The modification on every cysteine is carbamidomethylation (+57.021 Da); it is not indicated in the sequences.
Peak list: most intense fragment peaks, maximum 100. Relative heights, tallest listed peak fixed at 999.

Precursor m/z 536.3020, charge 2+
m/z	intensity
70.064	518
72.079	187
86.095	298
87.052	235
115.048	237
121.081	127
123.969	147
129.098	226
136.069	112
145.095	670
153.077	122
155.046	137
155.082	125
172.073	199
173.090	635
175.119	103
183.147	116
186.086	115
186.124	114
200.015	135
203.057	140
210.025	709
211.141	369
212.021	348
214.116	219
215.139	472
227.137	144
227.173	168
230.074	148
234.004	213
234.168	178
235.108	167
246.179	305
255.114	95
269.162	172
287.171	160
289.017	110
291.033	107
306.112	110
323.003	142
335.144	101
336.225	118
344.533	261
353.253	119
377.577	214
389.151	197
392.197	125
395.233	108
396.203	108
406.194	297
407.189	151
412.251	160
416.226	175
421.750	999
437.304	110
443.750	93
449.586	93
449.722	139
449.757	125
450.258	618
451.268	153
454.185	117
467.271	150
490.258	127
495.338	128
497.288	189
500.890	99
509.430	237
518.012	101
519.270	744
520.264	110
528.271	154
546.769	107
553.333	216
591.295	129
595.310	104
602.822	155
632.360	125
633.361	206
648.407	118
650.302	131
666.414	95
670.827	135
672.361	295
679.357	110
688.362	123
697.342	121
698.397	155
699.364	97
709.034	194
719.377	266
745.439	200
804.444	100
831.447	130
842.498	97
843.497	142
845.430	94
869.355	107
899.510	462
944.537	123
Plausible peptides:
  TAGPLIIACR [confident]
Modifications: only the fixed ones; Chemical formula: C46H82N14O13S; Error: -1.1 ppm; Bond coverage: 8 of 9; Protein match: Succinate--CoA ligase [ADP-forming] subunit beta, mitochondrial (L484_005931, W9R0G6); Position in protein: 153-162
Labelled peaks: imm P at 70.064; imm L/I at 86.095; a2 at 145.095; b2-H2O at 155.082; b2 at 173.090; y1 at 175.119; y2 at 335.144; y3 at 406.194; y7^2 at 421.750; y8^2 at 450.258; y4 at 519.270; b6 at 553.333; y5 at 632.360; b7-H2O at 648.407; b7 at 666.414; y6 at 745.439; y7 at 842.498; y8 at 899.510

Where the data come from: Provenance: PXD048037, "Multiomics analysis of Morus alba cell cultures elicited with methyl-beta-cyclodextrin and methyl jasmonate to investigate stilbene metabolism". Taxonomy: Morus alba. Experimental condition: material: suspension culture cells; extract: total protein, phenol extraction, tryptic digest. Enzyme used for proteolysis: trypsin. Instrument: 6550 iFunnel Q-TOF LC/MS, CID.